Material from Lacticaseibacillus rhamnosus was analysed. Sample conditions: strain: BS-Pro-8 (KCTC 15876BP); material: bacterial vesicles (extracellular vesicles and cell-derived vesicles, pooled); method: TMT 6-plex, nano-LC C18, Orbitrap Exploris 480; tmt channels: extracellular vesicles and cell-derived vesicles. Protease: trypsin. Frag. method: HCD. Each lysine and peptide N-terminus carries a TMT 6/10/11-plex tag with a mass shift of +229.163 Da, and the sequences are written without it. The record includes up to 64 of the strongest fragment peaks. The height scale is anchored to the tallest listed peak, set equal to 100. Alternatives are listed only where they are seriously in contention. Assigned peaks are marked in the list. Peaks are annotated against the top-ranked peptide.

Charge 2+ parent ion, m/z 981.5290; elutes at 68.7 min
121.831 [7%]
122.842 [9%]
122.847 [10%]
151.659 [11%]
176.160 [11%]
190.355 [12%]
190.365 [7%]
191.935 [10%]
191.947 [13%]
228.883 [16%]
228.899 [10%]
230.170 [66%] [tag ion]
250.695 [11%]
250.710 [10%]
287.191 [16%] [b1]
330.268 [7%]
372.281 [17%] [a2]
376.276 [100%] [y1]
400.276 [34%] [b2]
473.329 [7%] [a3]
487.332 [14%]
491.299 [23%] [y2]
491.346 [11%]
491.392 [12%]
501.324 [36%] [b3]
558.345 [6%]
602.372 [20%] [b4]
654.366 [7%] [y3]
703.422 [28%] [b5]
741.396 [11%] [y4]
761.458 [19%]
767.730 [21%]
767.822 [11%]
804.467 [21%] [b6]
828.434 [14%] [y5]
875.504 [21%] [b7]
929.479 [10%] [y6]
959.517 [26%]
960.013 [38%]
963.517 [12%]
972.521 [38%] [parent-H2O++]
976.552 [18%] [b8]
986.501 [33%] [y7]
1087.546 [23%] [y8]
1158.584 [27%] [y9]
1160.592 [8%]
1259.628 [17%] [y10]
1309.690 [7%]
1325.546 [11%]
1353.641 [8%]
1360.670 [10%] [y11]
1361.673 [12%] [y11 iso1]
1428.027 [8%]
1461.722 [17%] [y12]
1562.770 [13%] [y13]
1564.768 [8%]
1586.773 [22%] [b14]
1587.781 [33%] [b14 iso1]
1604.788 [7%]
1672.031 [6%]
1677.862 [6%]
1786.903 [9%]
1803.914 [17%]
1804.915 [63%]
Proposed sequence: GLTTTTATGTSSYDK, 0.99
Error: +3.8 ppm
Matched intensity: 59%
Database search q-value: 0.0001
Order not fixed by the main ion series: none